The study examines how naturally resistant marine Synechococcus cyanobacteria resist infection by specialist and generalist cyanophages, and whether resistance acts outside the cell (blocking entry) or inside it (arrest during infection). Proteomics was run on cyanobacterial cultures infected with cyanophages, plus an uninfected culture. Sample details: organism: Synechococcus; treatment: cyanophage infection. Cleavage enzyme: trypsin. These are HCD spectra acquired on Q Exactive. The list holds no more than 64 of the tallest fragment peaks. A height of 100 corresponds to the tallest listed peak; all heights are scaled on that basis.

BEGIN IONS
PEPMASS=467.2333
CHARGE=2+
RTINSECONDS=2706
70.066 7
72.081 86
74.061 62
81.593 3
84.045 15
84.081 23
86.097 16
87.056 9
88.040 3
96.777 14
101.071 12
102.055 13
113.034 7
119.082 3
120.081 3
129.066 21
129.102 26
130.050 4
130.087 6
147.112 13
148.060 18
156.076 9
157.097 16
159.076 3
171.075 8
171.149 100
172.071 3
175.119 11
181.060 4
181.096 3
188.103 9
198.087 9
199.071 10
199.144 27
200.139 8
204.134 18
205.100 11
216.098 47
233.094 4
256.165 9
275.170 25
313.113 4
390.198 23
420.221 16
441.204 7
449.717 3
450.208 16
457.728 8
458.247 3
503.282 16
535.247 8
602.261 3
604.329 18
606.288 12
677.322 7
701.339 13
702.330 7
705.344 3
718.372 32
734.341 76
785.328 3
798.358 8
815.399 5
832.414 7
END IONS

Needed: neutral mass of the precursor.
932.452 Da = 2 × (m/z − 1.00728).

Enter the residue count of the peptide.
It contains 9 residues.

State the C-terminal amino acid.
Lysine, symbol K.

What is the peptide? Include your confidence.
TNNTLDAGK - almost certain, 99%

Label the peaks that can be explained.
{"a1": 74.06, "imm. K-17": 84.08, "imm. L/I": 86.10, "imm. N": 87.06, "imm. D": 88.04, "y1-18": 129.10, "y1-17": 130.09, "y1": 147.11, "a2": 188.10, "b2-18": 198.09, "b2-17": 199.07, "y2": 204.13, "b2": 216.10, "y3": 275.17, "b3-17": 313.11, "y4": 390.20, "y5": 503.28, "y6": 604.33, "y7-17": 701.34, "y7": 718.37, "y8": 832.41}